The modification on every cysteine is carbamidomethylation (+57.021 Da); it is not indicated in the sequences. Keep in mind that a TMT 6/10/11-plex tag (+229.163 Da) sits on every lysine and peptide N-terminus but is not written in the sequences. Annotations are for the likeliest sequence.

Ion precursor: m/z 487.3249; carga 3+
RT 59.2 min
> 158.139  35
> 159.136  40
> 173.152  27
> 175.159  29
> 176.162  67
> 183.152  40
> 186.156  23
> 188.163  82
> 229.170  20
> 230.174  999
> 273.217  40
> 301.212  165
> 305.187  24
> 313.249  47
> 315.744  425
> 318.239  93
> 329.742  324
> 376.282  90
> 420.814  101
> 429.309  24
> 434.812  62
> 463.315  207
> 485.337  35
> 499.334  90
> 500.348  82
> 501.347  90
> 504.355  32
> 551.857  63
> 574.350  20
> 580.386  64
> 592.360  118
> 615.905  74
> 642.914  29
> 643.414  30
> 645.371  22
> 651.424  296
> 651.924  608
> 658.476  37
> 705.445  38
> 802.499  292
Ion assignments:
376.282 y1 +K
463.315 y2 +S
592.360 y3 +E
705.445 y4 +I
802.499 y5 +P
580.386 y6²⁺ +K
301.212 b1 +A
658.476 b2 +K
329.742 b2²⁺
434.812 b4²⁺ +PI
499.334 b5²⁺ +E
574.350 y3-H2O
273.217 a1
230.174 cleaved tag
Leading candidate: AKPIESK
Reliability: 99%
Alternatives: none in contention
Mods: only the fixed ones; Calculated monoisotopic mass: 1458.9378 Da; Error: +10.3 ppm; Matched intensity: 51%; Bonds covered: 6 of 6; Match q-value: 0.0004; Protein match: Chaperonin GroEL (groEL, B8FNT7); Protein positions: 134-140; Taxon: Desulfitobacterium hafniense; Neutral mass: 1458.953 Da

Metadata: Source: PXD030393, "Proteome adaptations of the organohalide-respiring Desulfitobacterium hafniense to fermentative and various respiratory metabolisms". The biological source of the sample is Desulfitobacterium hafniense DCB-2. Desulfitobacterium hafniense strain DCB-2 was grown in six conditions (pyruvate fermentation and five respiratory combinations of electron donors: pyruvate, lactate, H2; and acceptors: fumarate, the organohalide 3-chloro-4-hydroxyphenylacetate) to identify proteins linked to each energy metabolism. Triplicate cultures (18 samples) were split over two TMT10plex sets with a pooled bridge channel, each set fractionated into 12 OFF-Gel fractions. Sample conditions: strain: DCB-2; material: cells; extract: OFF-Gel peptide fraction; fraction: 11. The peptides come from proteins digested with trypsin. How were the spectra acquired? On Orbitrap Fusion Lumos, using HCD.